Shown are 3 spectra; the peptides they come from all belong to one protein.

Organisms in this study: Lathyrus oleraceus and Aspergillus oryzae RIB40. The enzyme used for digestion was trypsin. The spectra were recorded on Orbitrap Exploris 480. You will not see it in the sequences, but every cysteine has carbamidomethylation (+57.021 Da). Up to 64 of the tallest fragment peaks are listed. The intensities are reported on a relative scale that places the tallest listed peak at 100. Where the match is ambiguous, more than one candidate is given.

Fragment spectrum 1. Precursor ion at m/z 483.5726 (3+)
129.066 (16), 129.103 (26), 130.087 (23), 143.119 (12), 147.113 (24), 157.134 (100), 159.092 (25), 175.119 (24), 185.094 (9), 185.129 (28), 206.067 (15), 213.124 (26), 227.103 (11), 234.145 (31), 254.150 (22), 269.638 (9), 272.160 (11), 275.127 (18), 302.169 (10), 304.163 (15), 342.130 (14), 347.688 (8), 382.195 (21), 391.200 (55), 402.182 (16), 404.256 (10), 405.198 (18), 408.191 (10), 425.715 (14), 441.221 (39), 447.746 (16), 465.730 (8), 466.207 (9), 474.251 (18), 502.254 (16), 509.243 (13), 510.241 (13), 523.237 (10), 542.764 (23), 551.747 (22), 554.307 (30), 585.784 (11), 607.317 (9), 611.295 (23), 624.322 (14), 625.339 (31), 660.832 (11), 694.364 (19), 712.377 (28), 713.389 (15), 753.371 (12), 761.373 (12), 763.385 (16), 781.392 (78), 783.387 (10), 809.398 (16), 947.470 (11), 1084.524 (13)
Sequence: GAVHHWDQNGLSK
Confidence: confident
Labelled peaks:
234.145	y_2
129.103	y_1-18
159.092	immonium W
147.113	y_1
611.295	y_10^2
130.087	y_1-17
542.764	y_9^2
551.747	b_10^2
402.182	b_7^2
502.254	b_5
129.066	b_2
1084.524	y_9
947.470	y_8
660.832	y_11^2
523.237	b_9^2
404.256	y_4

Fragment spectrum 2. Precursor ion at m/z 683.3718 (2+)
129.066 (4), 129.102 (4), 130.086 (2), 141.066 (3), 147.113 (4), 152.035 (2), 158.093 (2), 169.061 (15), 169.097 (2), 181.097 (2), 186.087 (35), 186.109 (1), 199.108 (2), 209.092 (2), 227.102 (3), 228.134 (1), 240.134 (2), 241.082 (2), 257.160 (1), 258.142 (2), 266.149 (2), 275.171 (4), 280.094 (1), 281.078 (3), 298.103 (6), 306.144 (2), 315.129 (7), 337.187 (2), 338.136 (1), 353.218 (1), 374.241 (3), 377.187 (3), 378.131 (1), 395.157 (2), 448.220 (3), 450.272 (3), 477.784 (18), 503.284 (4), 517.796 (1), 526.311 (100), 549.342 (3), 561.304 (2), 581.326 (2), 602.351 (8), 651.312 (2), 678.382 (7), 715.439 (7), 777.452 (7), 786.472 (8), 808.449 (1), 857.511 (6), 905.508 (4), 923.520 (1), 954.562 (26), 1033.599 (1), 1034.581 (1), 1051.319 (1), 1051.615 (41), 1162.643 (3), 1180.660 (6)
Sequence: GQEPPAAIVEVQK
Confidence: confident
Labelled peaks:
526.311	y_10^2
1051.615	y_10
186.087	b_2
954.562	y_9
477.784	y_9^2
169.061	b_2-17
786.472	y_7
602.351	y_5
715.439	y_6
315.129	b_3
1180.660	y_11
857.511	y_8
298.103	b_3-17
503.284	y_4
147.113	y_1
275.171	y_2
129.102	y_1-18
450.272	internal-PPAAI
549.342	internal-PPAAIV
227.102	internal-EP
374.241	y_3
1162.643	y_11-18
258.142	y_2-17
395.157	b_4-17
337.187	internal-PPAA
169.097	internal-PA
240.134	internal-PAA
130.086	y_1-17
209.092	internal-EP-18
266.149	internal-PPA
581.326	internal-PAAIVE
158.093	a_2
651.312	b_7
199.108	internal-EP-28
257.160	y_2-18
353.218	internal-PAAI
1034.581	y_10-17
517.796	y_10-17^2
228.134	internal-VQ
1033.599	y_10-18

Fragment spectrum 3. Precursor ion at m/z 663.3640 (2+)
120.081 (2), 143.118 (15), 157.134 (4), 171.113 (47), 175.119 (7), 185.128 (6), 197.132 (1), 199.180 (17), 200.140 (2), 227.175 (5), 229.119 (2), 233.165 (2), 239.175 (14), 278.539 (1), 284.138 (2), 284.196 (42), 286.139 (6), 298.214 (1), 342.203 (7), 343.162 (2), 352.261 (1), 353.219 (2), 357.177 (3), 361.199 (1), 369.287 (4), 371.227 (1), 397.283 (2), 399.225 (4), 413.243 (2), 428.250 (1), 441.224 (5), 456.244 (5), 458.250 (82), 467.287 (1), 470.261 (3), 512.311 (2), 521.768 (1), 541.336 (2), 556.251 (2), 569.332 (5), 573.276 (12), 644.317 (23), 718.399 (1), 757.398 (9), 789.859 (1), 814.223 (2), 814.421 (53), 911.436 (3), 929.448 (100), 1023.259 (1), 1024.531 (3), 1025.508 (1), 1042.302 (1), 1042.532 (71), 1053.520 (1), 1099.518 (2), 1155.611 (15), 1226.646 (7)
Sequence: VAIIDGLADPWR
Confidence: confident
Labelled peaks:
929.448	y_8
458.250	y_3
1042.532	y_9
814.421	y_7
171.113	b_2
284.196	b_3
644.317	y_5
199.180	internal-II-28
143.118	a_2
1155.611	y_10
573.276	y_4
757.398	y_6
342.203	internal-IID
1226.646	y_11
175.119	y_1
185.128	internal-AI
286.139	internal-IDG
441.224	y_3-17
227.175	internal-II
569.332	b_6
157.134	internal-AI-28
399.225	internal-IIDG
369.287	a_4
911.436	y_8-18
357.177	internal-DGLA
1024.531	y_9-18
229.119	internal-ID
556.251	y_4-17
397.283	b_4
512.311	b_5
541.336	a_6
284.138	internal-PW
1025.508	y_9-17
521.768	y_9^2
298.214	internal-AII
361.199	y_2

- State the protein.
  DNA, SC102 (AO090102000079, Q2UB76, Aspergillus oryzae).

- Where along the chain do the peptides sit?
  VAIIDGLADPWR (459-470), GAVHHWDQNGLSK (506-518), GQEPPAAIVEVQK (524-536).

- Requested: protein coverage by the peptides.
  38 of 573 residues; coverage 7%.